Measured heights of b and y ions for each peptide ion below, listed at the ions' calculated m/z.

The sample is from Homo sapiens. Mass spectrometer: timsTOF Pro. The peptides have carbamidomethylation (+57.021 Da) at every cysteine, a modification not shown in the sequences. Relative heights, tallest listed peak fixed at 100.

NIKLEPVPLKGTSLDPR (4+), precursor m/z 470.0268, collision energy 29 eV
272.172 / 41 (y2)
356.229 / 79 (b3)
469.313 / 100 (b4)
500.283 / 27 (y4)
598.356 / 78 (b5)
688.362 / 49 (y6)
695.409 / 51 (b6)
745.384 / 28 (y7)
873.479 / 29 (y8)
986.563 / 42 (y9)

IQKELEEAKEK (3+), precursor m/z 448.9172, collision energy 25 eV
238.147 / 16 (y4^2+)
276.155 / 66 (y2)
404.250 / 56 (y3)
475.287 / 86 (y4)
488.253 / 59 (y8^2+)
499.287 / 86 (b4)
552.301 / 97 (y9^2+)
604.330 / 100 (y5)
612.372 / 64 (b5)
616.330 / 86 (y10^2+)
733.373 / 84 (y6)
741.414 / 87 (b6)
846.457 / 39 (y7)
975.499 / 48 (y8)

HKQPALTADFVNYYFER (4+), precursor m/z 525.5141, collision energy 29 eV
266.161 / 37 (b2)
304.162 / 25 (y2)
394.220 / 27 (b3)
451.230 / 33 (y3)
481.756 / 100 (b9^2+)
491.272 / 40 (b4)
555.291 / 31 (b10^2+)
562.310 / 20 (b5)
614.293 / 43 (y4)
675.394 / 35 (b6)
777.357 / 33 (y5)
847.478 / 21 (b8)
891.400 / 27 (y6)
962.505 / 32 (b9)
990.468 / 12 (y7)

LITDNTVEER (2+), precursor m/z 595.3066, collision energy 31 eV
227.175 / 25 (b2)
304.162 / 19 (y2)
328.223 / 17 (b3)
433.204 / 61 (y3)
443.250 / 19 (b4)
532.273 / 81 (y4)
633.320 / 25 (y5)
658.341 / 17 (b6)
747.363 / 19 (y6)
862.390 / 52 (y7)
963.438 / 100 (y8)
1076.522 / 13 (y9)

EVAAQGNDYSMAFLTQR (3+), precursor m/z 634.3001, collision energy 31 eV
229.118 / 23 (b2)
300.155 / 27 (b3)
303.178 / 42 (y2)
404.225 / 25 (y3)
499.251 / 21 (b5)
517.309 / 56 (y4)
556.273 / 14 (b6)
664.378 / 65 (y5)
670.315 / 19 (b7)
735.415 / 100 (y6)
765.854 / 26 (y13^2+)
785.342 / 32 (b8)
801.372 / 24 (y14^2+)
866.455 / 30 (y7)
948.406 / 18 (b9)
953.487 / 30 (y8)
1035.438 / 13 (b10)
1116.551 / 6 (y9)
1231.578 / 21 (y10)
1237.515 / 17 (b12)

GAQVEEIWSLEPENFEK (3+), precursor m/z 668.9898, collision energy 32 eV
257.124 / 28 (b3)
356.193 / 66 (b4)
382.185 / 72 (y6^2+)
485.235 / 62 (b5)
503.248 / 100 (y8^2+)
537.267 / 49 (y4)
614.278 / 31 (b6)
666.309 / 60 (y5)
727.362 / 51 (b7)
763.362 / 80 (y6)
892.405 / 49 (y7)
974.470 / 31 (y16^2+)
1005.489 / 60 (y8)
1092.521 / 41 (y9)
1278.600 / 33 (y10)

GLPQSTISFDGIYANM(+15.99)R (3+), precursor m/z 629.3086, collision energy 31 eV
322.154 / 100 (y2)
436.197 / 42 (y3)
507.234 / 9 (y4)
670.298 / 62 (y5)
783.382 / 66 (y6)
858.406 / 60 (y15^2+)

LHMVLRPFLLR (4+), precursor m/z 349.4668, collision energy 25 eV
288.203 / 95 (y2)
382.191 / 20 (b3)
481.259 / 82 (b4)
572.855 / 100 (y9^2+)
645.408 / 22 (y5)

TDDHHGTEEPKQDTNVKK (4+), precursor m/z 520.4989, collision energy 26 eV
275.208 / 86 (y2)
332.128 / 99 (b6^2+)
469.168 / 56 (b4)
480.777 / 63 (y8^2+)
589.367 / 84 (y5)
624.268 / 68 (b11^2+)
663.248 / 100 (b6)
704.394 / 44 (y6)
737.381 / 89 (y13^2+)
796.335 / 99 (b14^2+)
832.452 / 71 (y7)

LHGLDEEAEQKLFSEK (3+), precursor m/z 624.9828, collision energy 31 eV
251.150 / 89 (b2)
363.187 / 25 (y3)
421.256 / 100 (b4)
440.250 / 52 (y7^2+)
510.256 / 25 (y4)
536.283 / 28 (b5)
540.290 / 52 (y9^2+)
623.340 / 34 (y5)
625.804 / 83 (b11^2+)
665.325 / 59 (b6)
669.333 / 48 (y11^2+)
726.846 / 43 (y12^2+)
751.435 / 43 (y6)
755.880 / 43 (b13^2+)
783.388 / 35 (y13^2+)
794.368 / 30 (b7)
799.396 / 27 (b14^2+)
811.899 / 37 (y14^2+)
863.918 / 41 (b15^2+)
865.405 / 12 (b8)
879.493 / 35 (y7)
880.429 / 19 (y15^2+)
1008.536 / 26 (y8)
1122.506 / 17 (b10)